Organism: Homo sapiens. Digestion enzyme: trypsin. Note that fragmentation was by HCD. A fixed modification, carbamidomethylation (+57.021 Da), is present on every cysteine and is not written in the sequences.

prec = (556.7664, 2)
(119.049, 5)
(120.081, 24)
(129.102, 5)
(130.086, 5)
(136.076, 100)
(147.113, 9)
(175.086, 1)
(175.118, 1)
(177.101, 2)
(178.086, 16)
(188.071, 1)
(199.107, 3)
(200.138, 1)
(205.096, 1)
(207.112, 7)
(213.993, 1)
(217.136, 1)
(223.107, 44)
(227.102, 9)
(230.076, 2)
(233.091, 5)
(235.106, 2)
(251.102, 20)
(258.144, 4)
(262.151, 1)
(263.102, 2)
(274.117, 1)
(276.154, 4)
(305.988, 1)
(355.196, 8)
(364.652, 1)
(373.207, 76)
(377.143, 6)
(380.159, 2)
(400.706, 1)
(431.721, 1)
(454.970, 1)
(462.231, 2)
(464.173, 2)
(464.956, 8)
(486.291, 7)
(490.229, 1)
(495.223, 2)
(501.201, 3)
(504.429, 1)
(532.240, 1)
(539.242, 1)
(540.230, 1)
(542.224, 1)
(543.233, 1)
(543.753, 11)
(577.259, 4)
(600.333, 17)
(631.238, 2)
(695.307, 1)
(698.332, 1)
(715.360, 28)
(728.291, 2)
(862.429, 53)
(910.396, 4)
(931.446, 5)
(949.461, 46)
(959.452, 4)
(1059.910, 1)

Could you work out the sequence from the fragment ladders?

Precursor neutral mass is 1111.518 Da (m/z 556.7664, charge state 2+).

From a start of water plus a proton (19.018), the y ions read from the C-terminal end:
y1 147.113: +128.095 = K
y2 276.154: +129.041 = E
y3 373.207: +97.053 = P
y4 486.291: +113.084 = L/I
y5 600.333: +114.042 = N
y6 715.360: +115.027 = D
y7 862.429: +147.069 = F
y8 949.461: +87.032 = S
Subtracting the last y ion from MH+: 163.06 = Y

The sequence assigned to this spectrum is YSFDNLPEK, and its computed mass is 1111.519 Da. Telling L from I takes more than these masses.

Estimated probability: 99%
Annotated peaks:
120.08	Imm-F
129.10	y1-H2O
130.09	y1-NH3
136.08	Imm-Y
147.11	y1
199.11	internal PE-CO
207.11	internal SF-CO
223.11	a2
227.10	internal PE
230.08	internal DN
233.09	b2-H2O
235.11	internal SF
251.10	b2
258.14	y2-H2O
263.10	internal FD
276.15	y2
355.20	y3-H2O
373.21	y3
377.14	internal FDN
380.16	b3-H2O
431.72	y7^2
486.29	y4
490.23	internal FDNL
600.33	y5
698.33	y6-NH3
715.36	y6
862.43	y7
931.45	y8-H2O
949.46	y8